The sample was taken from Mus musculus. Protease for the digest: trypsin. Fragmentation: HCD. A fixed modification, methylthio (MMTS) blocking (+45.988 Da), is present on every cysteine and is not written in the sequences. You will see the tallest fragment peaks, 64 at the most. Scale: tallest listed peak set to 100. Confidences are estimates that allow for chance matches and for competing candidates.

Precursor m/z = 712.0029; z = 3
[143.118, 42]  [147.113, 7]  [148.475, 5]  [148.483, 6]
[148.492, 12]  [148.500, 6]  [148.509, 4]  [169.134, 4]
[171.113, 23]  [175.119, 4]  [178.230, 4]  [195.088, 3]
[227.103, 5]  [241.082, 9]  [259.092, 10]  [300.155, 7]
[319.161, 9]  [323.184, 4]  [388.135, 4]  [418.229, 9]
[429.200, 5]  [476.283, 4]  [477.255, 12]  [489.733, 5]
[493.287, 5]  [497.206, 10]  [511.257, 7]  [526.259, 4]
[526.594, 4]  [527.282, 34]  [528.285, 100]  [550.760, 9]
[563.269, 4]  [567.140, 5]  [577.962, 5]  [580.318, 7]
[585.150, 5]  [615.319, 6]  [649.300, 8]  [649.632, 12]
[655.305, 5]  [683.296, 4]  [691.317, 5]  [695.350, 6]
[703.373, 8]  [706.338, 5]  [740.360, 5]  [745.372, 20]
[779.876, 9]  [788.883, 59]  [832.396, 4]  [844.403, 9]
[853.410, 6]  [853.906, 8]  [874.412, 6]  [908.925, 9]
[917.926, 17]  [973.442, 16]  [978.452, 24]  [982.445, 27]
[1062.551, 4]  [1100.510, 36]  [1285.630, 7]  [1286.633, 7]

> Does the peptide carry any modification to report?
No modifications to list.

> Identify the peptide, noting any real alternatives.
GLEEEPGHGKPEEPTEVGDK
Match confidence: high

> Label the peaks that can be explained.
{"y1": 147.113, "y3": 319.161, "y4": 418.229, "y7": 745.372, "y8": 874.412, "y10": 1100.510, "y10++": 550.760, "y12": 1285.630, "y14++": 740.360, "y15++": 788.883, "y16++": 853.410, "y17++": 917.926, "y18++": 982.445, "y18+++": 655.305, "b2": 171.113, "b3": 300.155, "b4": 429.200, "y15-H2O++": 779.876, "y16-H2O++": 844.403, "y17-H2O++": 908.925, "y18-H2O++": 973.442, "a2": 143.118, "GH internal": 195.088, "EP internal": 227.103, "EE-H2O internal": 241.082, "EE internal": 259.092, "HGK internal": 323.184, "EEE internal": 388.135, "PGHGK internal": 477.255, "y16++ M+1": 853.906, "y12 M+1": 1286.633}